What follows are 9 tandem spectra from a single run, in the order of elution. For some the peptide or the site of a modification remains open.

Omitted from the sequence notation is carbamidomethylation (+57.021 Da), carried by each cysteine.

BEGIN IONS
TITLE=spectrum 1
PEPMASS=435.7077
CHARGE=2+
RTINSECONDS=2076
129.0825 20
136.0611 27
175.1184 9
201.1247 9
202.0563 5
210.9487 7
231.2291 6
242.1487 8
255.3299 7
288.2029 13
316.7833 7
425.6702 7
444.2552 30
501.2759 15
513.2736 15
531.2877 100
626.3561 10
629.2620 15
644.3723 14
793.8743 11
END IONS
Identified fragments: y1+ (175.12), y2+ (288.20), y5+ (629.26), b3+ (242.15), y4-H3PO4+ (444.26), y5-H3PO4+ (531.29), y6-H3PO4+ (644.37), LS internal (201.12)
Candidates, best first:
1. GALSSS[Phospho]LR (prob. 70%)
2. GALSS[Phospho]SLR (prob. 25%)
Localization is not certain.
Protein match: IQ motif and SEC7 domain-containing protein 2 (IQSEC2, Q5JU85)
Location: 1138-1145
Species: Homo sapiens
Measured neutral mass: 869.401 Da

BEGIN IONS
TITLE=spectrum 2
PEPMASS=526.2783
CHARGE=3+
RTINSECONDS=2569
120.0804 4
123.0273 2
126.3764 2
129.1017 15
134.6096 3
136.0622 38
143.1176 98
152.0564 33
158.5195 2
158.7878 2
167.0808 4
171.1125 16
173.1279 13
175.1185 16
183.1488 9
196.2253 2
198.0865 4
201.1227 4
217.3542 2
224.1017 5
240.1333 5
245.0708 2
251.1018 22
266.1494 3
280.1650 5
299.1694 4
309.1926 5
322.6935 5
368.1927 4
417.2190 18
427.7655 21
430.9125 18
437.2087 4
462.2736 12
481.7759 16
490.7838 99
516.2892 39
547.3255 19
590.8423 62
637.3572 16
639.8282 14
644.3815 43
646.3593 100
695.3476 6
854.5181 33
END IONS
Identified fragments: y1+ (175.12), y3+ (417.22), y4+ (516.29), y5+ (644.38), y5++ (322.69), y7+ (854.52), y7++ (427.77), y11++ (639.83), b2+ (171.11), b3+ (299.17), y8-H3PO4++ (462.27), y9-H3PO4++ (490.78), y10-H3PO4++ (547.33), y11-H3PO4++ (590.84), y12-NH3++ (695.35), b4-H2O+ (368.19), a2+ (143.12), SL-CO internal (173.13), SL internal (201.12)
Candidates, best first:
1. GIQSLGS[Phospho]PIKVNQR (prob. 99%)
Precursor error: -0.2 ppm
Protein match: Sciellin (SCEL, O95171)
Location: 306-319
Species: Homo sapiens
Measured neutral mass: 1575.813 Da
Stretches of unproven order: G1-I2, S4-S7, P8-I9, N12-Q13

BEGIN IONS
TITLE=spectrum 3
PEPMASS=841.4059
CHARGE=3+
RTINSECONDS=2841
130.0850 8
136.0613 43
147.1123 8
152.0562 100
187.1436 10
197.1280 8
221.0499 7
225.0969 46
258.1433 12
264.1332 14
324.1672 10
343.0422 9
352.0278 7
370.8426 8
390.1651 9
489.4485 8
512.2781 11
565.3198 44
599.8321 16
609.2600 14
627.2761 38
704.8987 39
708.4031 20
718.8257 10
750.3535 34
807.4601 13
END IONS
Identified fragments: y1+ (147.11), y4+ (512.28), y6+ (708.40), y7+ (807.46), y10++ (565.32), b2+ (225.10), b3+ (324.17), b6+ (627.28), y1-NH3+ (130.09), y2-H2O+ (258.14), y11-H3PO4++ (599.83), y13-H3PO4++ (704.90), b6-H2O+ (609.26), VP internal (197.13), EPY internal (390.17)
Candidates, best first:
1. SHVSSEPYEPIS[Phospho]PPQVPVVHEK (prob. 90%)
Precursor error: +2.7 ppm
Protein match: Nuclear receptor corepressor 1 (NCOR1, O75376)
Location: 2140-2161
Species: Homo sapiens
Measured neutral mass: 2521.196 Da
Stretches of unproven order: S1-H2, S4-E6, P7-S12, P13-Q15, P17-V18, V19-E21

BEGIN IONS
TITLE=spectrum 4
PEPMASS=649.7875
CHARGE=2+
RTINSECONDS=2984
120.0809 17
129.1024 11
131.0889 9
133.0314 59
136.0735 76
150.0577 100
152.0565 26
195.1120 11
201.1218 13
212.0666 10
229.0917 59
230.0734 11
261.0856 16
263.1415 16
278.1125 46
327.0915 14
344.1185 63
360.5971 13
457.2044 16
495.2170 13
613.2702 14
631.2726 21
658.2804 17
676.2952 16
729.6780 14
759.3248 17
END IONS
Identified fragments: b2+ (230.07), b3+ (344.12), b4+ (457.20), b2-H2O+ (212.07), b3-NH3+ (327.09)
Candidates, best first:
1. DNNLS[Phospho]CALRR (prob. 90%)
Precursor error: +0.5 ppm
Protein match: SH3 and PX domain-containing protein 2A (SH3PXD2A, Q5TCZ1)
Location: 990-999
Species: Homo sapiens
Measured neutral mass: 1297.560 Da
Stretches of unproven order: D1-N2, S5-R10

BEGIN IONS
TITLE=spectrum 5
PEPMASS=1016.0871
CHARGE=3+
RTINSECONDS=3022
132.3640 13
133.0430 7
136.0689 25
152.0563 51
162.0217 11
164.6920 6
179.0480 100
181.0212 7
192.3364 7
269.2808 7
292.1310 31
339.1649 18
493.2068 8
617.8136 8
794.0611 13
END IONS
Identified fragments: y1+ (179.05), y2+ (292.13), y5+ (493.21), b4-H3PO4+ (339.16), imm C(cam) (133.04)
Candidates, best first:
1. S[Phospho]PATPQAKPDGVTATAADEEEDEYSGGLC (prob. 30%)
2. SPAT[Phospho]PQAKPDGVTATAADEEEDEYSGGLC (prob. 20%)
Localization is not certain.
Measured neutral mass: 3045.239 Da

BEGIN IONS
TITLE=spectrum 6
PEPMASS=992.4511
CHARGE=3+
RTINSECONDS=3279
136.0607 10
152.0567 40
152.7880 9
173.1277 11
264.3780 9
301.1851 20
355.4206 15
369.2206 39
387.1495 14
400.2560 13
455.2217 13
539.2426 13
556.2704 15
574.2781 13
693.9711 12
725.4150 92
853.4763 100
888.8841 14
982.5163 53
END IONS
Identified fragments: y3+ (301.19), y4+ (400.26), y7+ (725.42), y9+ (853.48), y10+ (982.52), b6+ (574.28), b5-H2O+ (455.22), b6-H2O+ (556.27), DAAE internal (387.15)
Candidates, best first:
1. TGSVQTPPDLES[Phospho]SEEVDAAEGAPEVVGPK (prob. 25%)
2. TGSVQTPPDLESS[Phospho]EEVDAAEGAPEVVGPK (prob. 25%)
Localization is not certain.
Measured neutral mass: 2974.331 Da

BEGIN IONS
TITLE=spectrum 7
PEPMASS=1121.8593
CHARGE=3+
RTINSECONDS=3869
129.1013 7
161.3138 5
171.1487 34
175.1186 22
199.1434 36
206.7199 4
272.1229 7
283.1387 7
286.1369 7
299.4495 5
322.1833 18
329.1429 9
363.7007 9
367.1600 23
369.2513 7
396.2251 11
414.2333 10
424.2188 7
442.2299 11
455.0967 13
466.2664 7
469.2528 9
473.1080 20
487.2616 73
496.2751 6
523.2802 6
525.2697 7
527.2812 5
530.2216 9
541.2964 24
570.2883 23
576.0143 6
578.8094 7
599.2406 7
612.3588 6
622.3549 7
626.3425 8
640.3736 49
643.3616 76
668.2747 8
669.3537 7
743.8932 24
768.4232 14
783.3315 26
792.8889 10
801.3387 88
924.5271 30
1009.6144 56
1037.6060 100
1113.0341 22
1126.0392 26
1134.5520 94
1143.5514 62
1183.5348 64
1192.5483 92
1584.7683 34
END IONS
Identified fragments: y1+ (175.12), y5+ (487.26), y6+ (668.27), b6+ (640.37), b9+ (924.53), b10+ (1037.61), y5-H2O+ (469.25), a10+ (1009.61), DGV internal (272.12), LGD internal (286.14), GDGV internal (329.14), PPGD internal (367.16), VVLG internal (369.25), PPGDY internal (530.22)
Candidates, best first:
1. RVVLGDGVQLPPGDYSTTPGGTLFS[Phospho]TT[Phospho]PGGTR (prob. 25%)
2. RVVLGDGVQLPPGDYSTT[Phospho]PGGTLFSTT[Phospho]PGGTR (prob. 5%)
3. RVVLGDGVQLPPGDYSTTPGGT[Phospho]LFSTT[Phospho]PGGTR (prob. 5%)
4. RVVLGDGVQLPPGDYSTTPGGTLFST[Phospho]T[Phospho]PGGTR (prob. 5%)
Localization is not certain.
Measured neutral mass: 3362.556 Da

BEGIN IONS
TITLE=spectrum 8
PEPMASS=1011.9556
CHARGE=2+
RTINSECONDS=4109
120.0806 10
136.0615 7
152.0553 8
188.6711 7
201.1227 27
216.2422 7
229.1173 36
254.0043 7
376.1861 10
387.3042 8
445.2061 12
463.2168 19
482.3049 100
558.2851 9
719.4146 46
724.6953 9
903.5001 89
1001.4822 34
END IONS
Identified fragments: y4+ (482.30), y9+ (1001.48), b2+ (229.12), b3+ (376.19), b4+ (463.22), y7-H3PO4+ (719.41), y9-H3PO4+ (903.50), b4-H2O+ (445.21), b5-H2O+ (558.29), a2+ (201.12), imm F (120.08)
Candidates, best first:
1. DLFSLDSEDPSPAS[Phospho]PPLR (prob. 85%)
Precursor error: -0.8 ppm
Protein match: PAXIP1-associated glutamate-rich protein 1 (PAGR1, Q9BTK6)
Location: 224-241
Species: Homo sapiens
Measured neutral mass: 2021.897 Da
Stretches of unproven order: D1-L2, L5-D9, P10-S14, P15-R18

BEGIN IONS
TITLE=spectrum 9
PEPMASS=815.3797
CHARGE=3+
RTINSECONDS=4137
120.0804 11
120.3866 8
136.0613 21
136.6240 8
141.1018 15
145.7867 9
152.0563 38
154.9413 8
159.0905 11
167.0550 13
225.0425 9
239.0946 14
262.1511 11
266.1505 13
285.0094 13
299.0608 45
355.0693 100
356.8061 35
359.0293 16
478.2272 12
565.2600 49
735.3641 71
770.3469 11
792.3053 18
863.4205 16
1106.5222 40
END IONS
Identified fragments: y4+ (478.23), y5+ (565.26), y7+ (735.36), y8+ (863.42), y10+ (1106.52), b3-H3PO4+ (266.15), imm F (120.08), imm W (159.09)
Candidates, best first:
1. S[Phospho]VPSVFAAAAAGTQGWQGLSSSER (prob. 60%)
2. SVPS[Phospho]VFAAAAAGTQGWQGLSSSER (prob. 25%)
Localization is not certain.
Protein match: Angiomotin-like protein 2 (AMOTL2, Q9Y2J4)
Location: 667-690
Species: Homo sapiens
Measured neutral mass: 2443.117 Da

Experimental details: Material from Homo sapiens was analysed. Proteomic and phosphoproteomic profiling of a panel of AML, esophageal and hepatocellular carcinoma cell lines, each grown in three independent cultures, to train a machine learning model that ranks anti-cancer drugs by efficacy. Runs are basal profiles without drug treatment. Conditions of this sample: material: cancer cell line. The proteins were cleaved with trypsin. Analysis was carried out on Q Exactive Plus.